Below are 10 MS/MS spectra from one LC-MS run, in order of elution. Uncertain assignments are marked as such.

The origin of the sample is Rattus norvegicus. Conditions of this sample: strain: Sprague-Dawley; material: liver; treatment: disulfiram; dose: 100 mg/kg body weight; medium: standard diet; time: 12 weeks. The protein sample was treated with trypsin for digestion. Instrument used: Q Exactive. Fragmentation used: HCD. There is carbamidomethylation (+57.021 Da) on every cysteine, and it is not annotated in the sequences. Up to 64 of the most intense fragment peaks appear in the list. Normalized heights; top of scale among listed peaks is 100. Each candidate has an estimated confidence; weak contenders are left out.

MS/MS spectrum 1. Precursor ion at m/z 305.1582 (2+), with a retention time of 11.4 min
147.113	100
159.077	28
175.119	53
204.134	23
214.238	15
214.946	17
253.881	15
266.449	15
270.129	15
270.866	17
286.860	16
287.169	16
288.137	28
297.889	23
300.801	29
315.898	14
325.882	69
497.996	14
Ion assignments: none made
Potential peptides: not identified

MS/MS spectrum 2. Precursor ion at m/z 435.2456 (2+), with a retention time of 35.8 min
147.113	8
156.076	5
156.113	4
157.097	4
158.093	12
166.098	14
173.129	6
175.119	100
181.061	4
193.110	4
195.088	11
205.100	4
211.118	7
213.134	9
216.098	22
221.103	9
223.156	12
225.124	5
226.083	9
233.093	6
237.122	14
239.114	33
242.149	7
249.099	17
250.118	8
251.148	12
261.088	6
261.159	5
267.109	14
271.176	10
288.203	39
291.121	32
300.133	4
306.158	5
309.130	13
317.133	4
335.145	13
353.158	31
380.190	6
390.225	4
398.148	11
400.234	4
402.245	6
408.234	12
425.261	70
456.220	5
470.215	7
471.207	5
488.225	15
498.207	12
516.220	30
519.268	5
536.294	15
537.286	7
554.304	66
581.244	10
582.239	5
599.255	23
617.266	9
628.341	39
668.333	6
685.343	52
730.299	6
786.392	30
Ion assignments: none made
Potential peptides: no reliable match

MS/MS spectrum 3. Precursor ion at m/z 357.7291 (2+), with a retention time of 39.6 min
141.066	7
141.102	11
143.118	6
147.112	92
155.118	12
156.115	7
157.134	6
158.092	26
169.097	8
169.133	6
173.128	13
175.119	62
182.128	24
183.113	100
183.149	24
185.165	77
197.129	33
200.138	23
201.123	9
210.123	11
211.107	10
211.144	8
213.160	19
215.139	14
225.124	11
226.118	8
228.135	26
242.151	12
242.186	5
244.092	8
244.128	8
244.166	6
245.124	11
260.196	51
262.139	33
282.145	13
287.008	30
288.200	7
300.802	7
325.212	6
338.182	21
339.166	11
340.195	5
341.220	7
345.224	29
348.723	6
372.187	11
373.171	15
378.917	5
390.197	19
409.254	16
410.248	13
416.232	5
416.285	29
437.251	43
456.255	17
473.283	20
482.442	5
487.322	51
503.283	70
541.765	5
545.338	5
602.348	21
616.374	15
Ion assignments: 147.112 (y1), 260.196 (y2), 416.285 (y4), 487.322 (y5), 244.166 (y5(2+)), 228.135 (b2), 242.186 (y2-H2O), 210.123 (b2-H2O), 211.107 (b2-NH3), 282.145 (b3-NH3), 338.182 (b4-H2O), 339.166 (b4-NH3), 437.251 (b5-H2O), 200.138 (a2), 348.723 (parent-H2O(2+)), 341.220 (internal-AGVI)
Potential peptides:
1. QVAGVIK (45%)

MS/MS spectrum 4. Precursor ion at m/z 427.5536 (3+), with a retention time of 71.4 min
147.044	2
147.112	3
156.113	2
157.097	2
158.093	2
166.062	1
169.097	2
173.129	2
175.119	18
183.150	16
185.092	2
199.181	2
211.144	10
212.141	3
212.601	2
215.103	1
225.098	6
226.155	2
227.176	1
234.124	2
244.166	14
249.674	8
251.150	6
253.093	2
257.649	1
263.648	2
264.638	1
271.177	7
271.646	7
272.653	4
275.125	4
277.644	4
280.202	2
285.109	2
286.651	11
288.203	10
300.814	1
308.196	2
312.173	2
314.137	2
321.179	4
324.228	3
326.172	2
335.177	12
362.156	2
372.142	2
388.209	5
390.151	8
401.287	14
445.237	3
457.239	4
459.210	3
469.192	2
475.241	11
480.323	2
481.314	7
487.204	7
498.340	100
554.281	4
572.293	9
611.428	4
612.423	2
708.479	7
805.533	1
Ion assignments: none made
Potential peptides: unknown
Part of the spectrum fits: IHHSPPLPILR (3+, m/z 427.26): 175.119 (y1), 251.150 (b2), 288.203 (y2), 388.209 (b3), 401.287 (y3), 475.241 (b4), 498.340 (y4), 572.293 (b5), 611.428 (y5), 708.479 (y6), 805.533 (y7)

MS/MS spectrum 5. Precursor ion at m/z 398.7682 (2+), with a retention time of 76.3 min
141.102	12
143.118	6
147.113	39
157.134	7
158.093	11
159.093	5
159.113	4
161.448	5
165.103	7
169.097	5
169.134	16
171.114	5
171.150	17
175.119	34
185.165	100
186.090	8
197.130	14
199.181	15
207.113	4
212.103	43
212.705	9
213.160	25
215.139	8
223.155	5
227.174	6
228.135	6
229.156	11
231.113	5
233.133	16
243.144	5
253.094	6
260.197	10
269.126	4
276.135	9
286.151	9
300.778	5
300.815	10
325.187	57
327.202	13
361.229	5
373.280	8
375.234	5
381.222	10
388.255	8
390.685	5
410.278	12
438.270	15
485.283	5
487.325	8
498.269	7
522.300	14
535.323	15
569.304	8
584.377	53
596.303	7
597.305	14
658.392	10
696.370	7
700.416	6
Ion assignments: 147.113 (y1), 260.197 (y2), 373.280 (y3), 487.325 (y4), 584.377 (y5), 213.160 (b2), 185.165 (a2), 325.187 (internal-PNL), 438.270 (internal-PNLI)
Potential peptides:
1. IVPNLIK (75%)

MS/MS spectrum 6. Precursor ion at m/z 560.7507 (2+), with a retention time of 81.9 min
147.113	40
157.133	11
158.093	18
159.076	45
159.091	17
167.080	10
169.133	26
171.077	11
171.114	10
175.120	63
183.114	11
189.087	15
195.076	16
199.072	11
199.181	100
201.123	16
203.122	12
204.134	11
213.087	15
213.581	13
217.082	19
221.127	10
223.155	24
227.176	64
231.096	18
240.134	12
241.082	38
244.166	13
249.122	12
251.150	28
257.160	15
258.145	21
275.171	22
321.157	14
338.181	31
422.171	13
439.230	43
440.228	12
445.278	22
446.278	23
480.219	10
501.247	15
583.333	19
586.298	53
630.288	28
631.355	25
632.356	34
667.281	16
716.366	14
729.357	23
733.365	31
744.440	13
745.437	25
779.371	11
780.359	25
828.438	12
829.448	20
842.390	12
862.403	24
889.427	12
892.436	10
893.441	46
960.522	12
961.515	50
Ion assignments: 175.120 (y1), 338.181 (y2), 439.230 (y3), 586.298 (y4), 733.365 (y5), 862.403 (y6), 158.093 (y1-NH3), 321.157 (y2-NH3), 241.082 (b2-H2O), 231.096 (a2)
Potential peptides:
1. EEEFFTYR (98%)

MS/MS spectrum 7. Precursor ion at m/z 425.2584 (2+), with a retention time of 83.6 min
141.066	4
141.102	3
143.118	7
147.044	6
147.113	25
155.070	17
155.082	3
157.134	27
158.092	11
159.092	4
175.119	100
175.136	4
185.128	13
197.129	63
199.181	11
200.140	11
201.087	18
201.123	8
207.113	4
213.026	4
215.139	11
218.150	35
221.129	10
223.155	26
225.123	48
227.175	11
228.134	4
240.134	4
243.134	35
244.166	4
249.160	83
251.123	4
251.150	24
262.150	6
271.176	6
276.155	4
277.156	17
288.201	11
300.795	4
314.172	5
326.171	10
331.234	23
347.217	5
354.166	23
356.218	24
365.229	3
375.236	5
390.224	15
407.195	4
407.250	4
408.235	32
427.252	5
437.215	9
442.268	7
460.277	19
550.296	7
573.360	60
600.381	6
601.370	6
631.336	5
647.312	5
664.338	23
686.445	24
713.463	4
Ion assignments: 147.113 (y1), 218.150 (y2), 331.234 (y3), 460.277 (y4), 573.360 (y5), 686.445 (y6), 277.156 (b2), 200.140 (y2-H2O), 201.123 (y2-NH3), 442.268 (y4-H2O), 249.160 (a2), 314.172 (internal-EIA), 356.218 (internal-LIE), 427.252 (internal-IEIA)
Potential peptides:
1. YLIEIAK (95%)

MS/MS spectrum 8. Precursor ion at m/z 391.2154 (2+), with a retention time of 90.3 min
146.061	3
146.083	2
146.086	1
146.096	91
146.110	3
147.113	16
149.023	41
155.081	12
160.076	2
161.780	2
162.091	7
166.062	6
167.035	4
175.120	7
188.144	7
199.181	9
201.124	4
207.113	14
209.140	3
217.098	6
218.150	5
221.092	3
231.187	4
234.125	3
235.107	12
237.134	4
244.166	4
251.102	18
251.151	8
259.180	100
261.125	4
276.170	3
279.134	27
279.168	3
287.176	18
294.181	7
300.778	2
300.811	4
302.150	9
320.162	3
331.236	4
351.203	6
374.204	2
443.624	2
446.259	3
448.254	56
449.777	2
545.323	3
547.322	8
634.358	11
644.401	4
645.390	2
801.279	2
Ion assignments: 147.113 (y1), 294.181 (y2), 351.203 (y3), 448.254 (y4), 547.322 (y5), 634.358 (y6), 235.107 (b2), 276.170 (y2-H2O), 217.098 (b2-H2O), 207.113 (a2), 302.150 (internal-PGF)
Potential peptides:
1. FSVPGFK (95%)

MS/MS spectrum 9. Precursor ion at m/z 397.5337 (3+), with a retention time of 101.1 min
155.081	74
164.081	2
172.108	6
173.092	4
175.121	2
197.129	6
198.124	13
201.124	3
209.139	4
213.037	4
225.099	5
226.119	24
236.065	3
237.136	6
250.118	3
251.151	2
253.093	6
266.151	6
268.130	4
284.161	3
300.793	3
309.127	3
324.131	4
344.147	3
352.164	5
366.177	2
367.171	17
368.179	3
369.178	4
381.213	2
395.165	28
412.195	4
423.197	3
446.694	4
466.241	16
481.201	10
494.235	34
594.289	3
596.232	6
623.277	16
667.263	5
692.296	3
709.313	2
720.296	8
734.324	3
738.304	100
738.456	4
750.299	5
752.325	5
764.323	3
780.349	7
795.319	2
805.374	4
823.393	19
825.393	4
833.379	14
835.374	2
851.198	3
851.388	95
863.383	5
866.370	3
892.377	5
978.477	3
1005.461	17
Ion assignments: none made
Potential peptides: not identified

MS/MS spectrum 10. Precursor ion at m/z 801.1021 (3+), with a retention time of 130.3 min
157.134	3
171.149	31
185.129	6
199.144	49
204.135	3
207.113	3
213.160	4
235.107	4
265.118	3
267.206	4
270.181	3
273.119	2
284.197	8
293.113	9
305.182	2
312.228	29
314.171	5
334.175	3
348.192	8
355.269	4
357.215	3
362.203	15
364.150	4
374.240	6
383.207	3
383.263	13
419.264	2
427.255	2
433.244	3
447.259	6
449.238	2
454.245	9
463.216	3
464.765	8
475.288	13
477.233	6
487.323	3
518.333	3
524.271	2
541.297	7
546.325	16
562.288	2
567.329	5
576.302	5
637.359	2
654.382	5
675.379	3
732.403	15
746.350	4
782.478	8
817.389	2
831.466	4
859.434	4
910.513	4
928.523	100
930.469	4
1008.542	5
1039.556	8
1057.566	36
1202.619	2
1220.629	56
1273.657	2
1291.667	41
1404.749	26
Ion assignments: none made
Potential peptides: none found